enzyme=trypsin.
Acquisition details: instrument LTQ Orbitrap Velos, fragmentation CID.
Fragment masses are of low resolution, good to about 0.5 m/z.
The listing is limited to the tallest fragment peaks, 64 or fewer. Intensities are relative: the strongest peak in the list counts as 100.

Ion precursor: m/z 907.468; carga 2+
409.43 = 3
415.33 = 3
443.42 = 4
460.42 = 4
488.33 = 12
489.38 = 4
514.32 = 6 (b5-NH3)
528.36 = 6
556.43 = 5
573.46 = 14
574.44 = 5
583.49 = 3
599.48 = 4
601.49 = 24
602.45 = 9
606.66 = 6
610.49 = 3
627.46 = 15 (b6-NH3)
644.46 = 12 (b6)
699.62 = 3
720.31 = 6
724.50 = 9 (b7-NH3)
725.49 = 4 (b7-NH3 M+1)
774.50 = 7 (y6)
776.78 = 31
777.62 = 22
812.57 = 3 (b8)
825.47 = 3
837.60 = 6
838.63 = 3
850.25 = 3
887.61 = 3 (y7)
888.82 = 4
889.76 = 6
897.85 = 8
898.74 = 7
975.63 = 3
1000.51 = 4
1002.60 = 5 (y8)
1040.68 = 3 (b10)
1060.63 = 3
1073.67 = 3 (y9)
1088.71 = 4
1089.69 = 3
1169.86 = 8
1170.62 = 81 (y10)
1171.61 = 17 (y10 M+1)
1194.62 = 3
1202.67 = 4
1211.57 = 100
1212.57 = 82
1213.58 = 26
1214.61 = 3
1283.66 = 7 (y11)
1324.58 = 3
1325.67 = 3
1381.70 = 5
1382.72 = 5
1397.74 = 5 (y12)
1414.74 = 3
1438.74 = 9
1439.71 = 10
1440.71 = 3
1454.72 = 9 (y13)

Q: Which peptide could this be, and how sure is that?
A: LFVGNLPADITEDEFK(+6.02)
Confidence in the match: confident